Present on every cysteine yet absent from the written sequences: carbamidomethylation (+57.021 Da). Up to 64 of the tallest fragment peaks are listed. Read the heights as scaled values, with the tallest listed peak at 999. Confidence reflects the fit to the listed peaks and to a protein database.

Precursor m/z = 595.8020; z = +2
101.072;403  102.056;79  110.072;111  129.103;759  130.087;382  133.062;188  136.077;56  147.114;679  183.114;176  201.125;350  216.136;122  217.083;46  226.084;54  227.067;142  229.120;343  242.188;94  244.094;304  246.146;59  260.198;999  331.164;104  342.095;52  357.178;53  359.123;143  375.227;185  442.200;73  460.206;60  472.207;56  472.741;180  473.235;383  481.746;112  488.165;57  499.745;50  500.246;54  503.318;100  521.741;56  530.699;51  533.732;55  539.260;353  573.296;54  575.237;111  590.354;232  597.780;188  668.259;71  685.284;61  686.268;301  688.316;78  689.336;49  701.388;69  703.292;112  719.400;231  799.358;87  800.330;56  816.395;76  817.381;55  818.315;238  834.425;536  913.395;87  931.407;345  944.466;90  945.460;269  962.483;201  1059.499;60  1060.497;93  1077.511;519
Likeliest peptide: IDQDESKDLK (very strong)
Formula: C49H83N13O21; Monoisotopic mass: 1189.5826 Da; Intensity explained: 77%; Bond coverage: 9 of 9; Species: Candida albicans; Measured neutral mass: 1189.589 Da; Residues the ladder does not order: none
Peak labels: {"y1+": 147.11, "y2+": 260.20, "y3+": 375.23, "y4+": 503.32, "y5+": 590.35, "y6+": 719.40, "y7+": 834.43, "y8+": 962.48, "y8++": 481.75, "y9+": 1077.51, "y9++": 539.26, "b2+": 229.12, "b3+": 357.18, "b4+": 472.21, "b8+": 931.41, "y1-H2O+": 129.10, "y1-NH3+": 130.09, "y2-H2O+": 242.19, "y6-H2O+": 701.39, "y8-H2O+": 944.47, "y8-NH3+": 945.46, "y8-H2O++": 472.74, "y8-NH3++": 473.24, "y9-H2O+": 1059.50, "b7-NH3+": 799.36, "b8-H2O+": 913.40, "a2+": 201.13, "int(SK)": 216.14, "int(ES)": 217.08, "int(DQ)": 244.09, "int(SKD)": 331.16, "int(DQD)": 359.12, "int(DESK)": 460.21, "int(DQDE)": 488.17, "imm Q": 101.07, "imm E": 102.06}

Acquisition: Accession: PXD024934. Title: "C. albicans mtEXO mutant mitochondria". The sample material stems from Candida albicans. Experimental condition: material: isolated mitochondria; extract: FASP trypsin digest. The digesting enzyme was trypsin. Peptides were fragmented with HCD and the spectra were recorded on LTQ Orbitrap Elite.